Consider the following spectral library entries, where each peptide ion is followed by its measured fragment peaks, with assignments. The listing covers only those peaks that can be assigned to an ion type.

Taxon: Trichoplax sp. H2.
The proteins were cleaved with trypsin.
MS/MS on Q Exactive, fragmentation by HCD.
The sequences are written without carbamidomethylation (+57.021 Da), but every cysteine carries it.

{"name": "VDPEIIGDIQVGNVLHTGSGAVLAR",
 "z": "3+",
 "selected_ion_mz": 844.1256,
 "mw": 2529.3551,
 "peak_list": [[175.118, 15, "y1"], [187.107, 6, "a2"], [199.106, 25, "int. PE-CO"], [199.179, 4, "int. II-CO"], [213.085, 5, "int. DP"], [215.101, 6, "b2"], [227.101, 100, "int. PE"], [227.174, 4, "int. II"], [242.149, 7, "int. IQ"], [243.132, 6, "int. EI"], [246.154, 4, "y2"], [286.137, 9, "int. IGD"], [312.153, 7, "b3"], [340.185, 73, "int. PEI"], [342.127, 24, "int. DPE"], [359.238, 6, "y3"], [399.221, 5, "int. IIGD"], [414.195, 7, "int. GDIQ"], [441.195, 19, "b4"], [453.269, 17, "int. PEII"], [455.212, 11, "int. DPEI"], [475.758, 6, "y10-H2O^2+"], [484.764, 8, "y10^2+"], [526.286, 5, "a5"], [554.278, 32, "b5"], [625.314, 6, "int. PEIIGD"], [667.366, 12, "b6"], [676.373, 10, "y14^2+"], [725.903, 11, "y15^2+"], [730.415, 19, "y8"], [772.757, 20, "y23^3+"], [780.931, 4, "y16-H2O^2+"], [781.423, 16, "y16-NH3^2+"], [789.938, 9, "y16^2+"], [831.463, 27, "y9"], [838.451, 4, "precursor-NH3^3+"], [846.476, 18, "y17^2+"], [903.992, 14, "y18^2+"], [923.985, 10, "y19-NH3^2+"], [932.500, 84, "y19^2+"], [952.487, 2, "b9"], [968.520, 31, "y10"], [980.537, 7, "y20-NH3^2+"], [989.043, 57, "y20^2+"], [1045.585, 30, "y21^2+"], [1081.601, 22, "y11"], [1110.101, 3, "y22^2+"], [1158.627, 6, "y23^2+"], [1180.667, 6, "y12"], [1294.703, 2, "y13"], [1351.735, 22, "y14"], [1562.823, 10, "b15"], [1578.860, 2, "y16"]]}
Reliability: very high, 99%

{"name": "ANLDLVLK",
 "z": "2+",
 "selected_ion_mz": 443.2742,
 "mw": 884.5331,
 "peak_list": [[72.081, 40, "imm(V)"], [84.081, 14, "imm(K-NH3)"], [86.097, 100, "imm(L/I)"], [87.056, 3, "imm(N)"], [88.040, 5, "imm(D)"], [129.102, 39, "y1-H2O"], [130.086, 16, "y1-NH3"], [147.113, 26, "y1"], [158.092, 3, "a2"], [169.061, 14, "b2-NH3"], [185.165, 6, "int. LV-CO"], [186.087, 27, "b2"], [201.123, 3, "int. LD-CO"], [213.159, 3, "int. LV"], [229.118, 3, "int. LD"], [242.186, 2, "y2-H2O"], [260.197, 18, "y2"], [342.201, 5, "int. LDL"], [359.264, 6, "y3"], [397.171, 3, "b4-NH3"], [472.347, 12, "y4"], [587.371, 8, "y5"], [700.457, 6, "y6"]]}
Reliability: very high, 99%